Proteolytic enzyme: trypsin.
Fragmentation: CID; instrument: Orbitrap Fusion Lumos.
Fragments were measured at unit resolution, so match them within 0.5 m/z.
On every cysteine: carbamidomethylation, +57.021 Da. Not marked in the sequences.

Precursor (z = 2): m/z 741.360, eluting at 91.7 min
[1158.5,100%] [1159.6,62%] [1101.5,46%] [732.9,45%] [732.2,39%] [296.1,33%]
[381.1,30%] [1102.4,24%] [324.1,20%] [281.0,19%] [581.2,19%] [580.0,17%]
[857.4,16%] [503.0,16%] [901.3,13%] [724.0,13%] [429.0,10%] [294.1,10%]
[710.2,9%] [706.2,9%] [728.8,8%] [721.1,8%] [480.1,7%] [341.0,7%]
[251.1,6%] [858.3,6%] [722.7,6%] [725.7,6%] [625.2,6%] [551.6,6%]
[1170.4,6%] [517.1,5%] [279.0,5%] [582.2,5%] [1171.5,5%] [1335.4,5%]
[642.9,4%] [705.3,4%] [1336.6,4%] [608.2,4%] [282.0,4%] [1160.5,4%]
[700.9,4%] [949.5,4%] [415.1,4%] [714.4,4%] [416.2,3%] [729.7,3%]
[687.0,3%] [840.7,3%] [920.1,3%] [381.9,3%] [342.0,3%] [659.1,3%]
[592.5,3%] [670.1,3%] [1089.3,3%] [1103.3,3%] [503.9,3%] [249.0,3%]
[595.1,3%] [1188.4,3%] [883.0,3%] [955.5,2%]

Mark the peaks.
294.1 -> y2; 296.1 -> a2; 324.1 -> b2; 381.1 -> b3; 381.9 -> b3 isotope; 429.0 -> y7++; 480.1 -> y4; 503.0 -> y8++; 580.0 -> y10++; 581.2 -> y5; 582.2 -> y5 isotope; 608.2 -> b5-NH3; 625.2 -> b5; 710.2 -> a6; 732.2 -> precursor-H2O++; 857.4 -> y7; 858.3 -> y7 isotope; 901.3 -> b7; 1089.3 -> b9; 1101.5 -> y9; 1102.4 -> y9 isotope; 1158.5 -> y10; 1159.6 -> y10 isotope; 1170.4 -> b10-H2O; 1171.5 -> b10-H2O isotope; 1188.4 -> b10; 1335.4 -> b11; 1336.6 -> b11 isotope

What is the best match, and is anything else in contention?
CYGPFLYTSVFK
Probability: 0.99